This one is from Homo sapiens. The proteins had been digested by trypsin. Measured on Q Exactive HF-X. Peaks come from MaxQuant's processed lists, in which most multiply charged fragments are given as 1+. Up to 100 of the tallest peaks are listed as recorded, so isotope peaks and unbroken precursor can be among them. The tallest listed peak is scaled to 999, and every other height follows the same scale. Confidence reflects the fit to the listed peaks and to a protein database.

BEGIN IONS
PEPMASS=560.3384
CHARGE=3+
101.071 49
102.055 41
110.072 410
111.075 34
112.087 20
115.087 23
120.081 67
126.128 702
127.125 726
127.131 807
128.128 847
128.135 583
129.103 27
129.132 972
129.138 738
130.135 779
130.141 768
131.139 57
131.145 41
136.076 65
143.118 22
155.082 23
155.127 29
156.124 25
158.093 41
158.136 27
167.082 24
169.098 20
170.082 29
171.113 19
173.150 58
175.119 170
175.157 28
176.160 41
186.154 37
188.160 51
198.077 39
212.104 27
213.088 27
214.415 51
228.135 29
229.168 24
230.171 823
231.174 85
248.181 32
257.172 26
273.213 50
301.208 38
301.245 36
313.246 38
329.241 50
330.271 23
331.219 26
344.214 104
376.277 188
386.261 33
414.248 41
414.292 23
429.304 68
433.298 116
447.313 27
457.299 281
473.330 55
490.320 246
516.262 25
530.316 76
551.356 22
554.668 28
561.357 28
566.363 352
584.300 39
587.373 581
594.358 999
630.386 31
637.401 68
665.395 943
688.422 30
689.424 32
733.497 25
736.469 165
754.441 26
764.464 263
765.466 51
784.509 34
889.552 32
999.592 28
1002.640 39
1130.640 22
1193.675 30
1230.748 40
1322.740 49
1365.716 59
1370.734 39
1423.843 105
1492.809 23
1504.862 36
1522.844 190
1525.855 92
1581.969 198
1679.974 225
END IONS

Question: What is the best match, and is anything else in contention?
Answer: (+229.16)-NLHAVVQTPGGK(+229.16) - 99%

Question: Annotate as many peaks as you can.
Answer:
594.358 → b3
129.132 → tag reporter
665.395 → b4
128.128 → tag reporter
230.171 → tag ion
127.131 → tag reporter
130.135 → tag reporter
130.141 → tag reporter
129.138 → tag reporter
127.125 → tag reporter
126.128 → tag reporter
128.135 → tag reporter
587.373 → y4
110.072 → imm. H
566.363 → a3
457.299 → b2
764.464 → b5
490.320 → y3
376.277 → y1
736.469 → a5
433.298 → y2
344.214 → b1
231.174 → tag ion M+1
637.401 → a4
429.304 → a2
131.139 → tag reporter
765.466 → b5 M+1
101.071 → imm. Q
131.145 → tag reporter
111.075 → imm. H M+1
688.422 → y5
228.135 → int. VQ
554.668 → parent-NH3+++
212.104 → int. PGG
155.082 → int. PG
143.118 → int. AV-CO
171.113 → int. AV

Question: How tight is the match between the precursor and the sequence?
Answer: Taking 560.3383 as the calculated m/z, the error equals +0.1 ppm.

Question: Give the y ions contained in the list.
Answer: y1, y2, y3, y4 and y5.

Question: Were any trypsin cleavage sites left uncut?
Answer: No, none.

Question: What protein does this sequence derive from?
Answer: Centrosomal protein of 135 kDa (CEP135, Q66GS9), residues 149 to 160.